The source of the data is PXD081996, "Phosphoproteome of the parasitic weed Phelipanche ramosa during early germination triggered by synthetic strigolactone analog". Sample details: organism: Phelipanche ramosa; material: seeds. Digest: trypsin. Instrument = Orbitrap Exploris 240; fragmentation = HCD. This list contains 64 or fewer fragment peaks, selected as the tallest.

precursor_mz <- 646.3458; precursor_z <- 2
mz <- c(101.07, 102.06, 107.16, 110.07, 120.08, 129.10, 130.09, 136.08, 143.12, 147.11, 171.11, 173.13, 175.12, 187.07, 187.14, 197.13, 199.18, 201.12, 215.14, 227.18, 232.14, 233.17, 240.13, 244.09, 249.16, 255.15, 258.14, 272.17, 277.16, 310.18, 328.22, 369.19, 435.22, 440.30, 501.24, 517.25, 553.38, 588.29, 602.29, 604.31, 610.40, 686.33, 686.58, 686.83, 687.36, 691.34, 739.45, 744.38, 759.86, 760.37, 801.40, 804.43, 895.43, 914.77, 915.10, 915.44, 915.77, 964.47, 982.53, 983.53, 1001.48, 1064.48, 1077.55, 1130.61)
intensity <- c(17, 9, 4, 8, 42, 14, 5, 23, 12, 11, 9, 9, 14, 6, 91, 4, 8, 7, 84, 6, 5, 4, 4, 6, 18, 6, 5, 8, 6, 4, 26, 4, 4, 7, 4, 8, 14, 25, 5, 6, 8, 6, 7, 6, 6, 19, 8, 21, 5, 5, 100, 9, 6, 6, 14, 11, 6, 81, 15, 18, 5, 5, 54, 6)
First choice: TLLYGGVAMNPR
Assignment confidence: 0.50
Lower-ranked matches: TLIYGGVAMNPR (0.50)
Mass alone cannot separate the I and L versions.
Precursor neutral mass: 1290.677 Da
Interpreted peaks (top candidate): 136.08 [immonium Y], 143.12 [int. VA-CO], 171.11 [int. VA], 175.12 [y1], 187.14 [a2], 197.13 [b2-H2O], 199.18 [int. LL-CO], 215.14 [b2], 227.18 [int. LL], 249.16 [int. LY-CO], 255.15 [y2-NH3], 272.17 [y2], 277.16 [int. LY], 328.22 [b3], 369.19 [y3-NH3], 517.25 [y4], 588.29 [y5], 687.36 [y6], 744.38 [y7], 801.40 [y8], 964.47 [y9], 1077.55 [y10]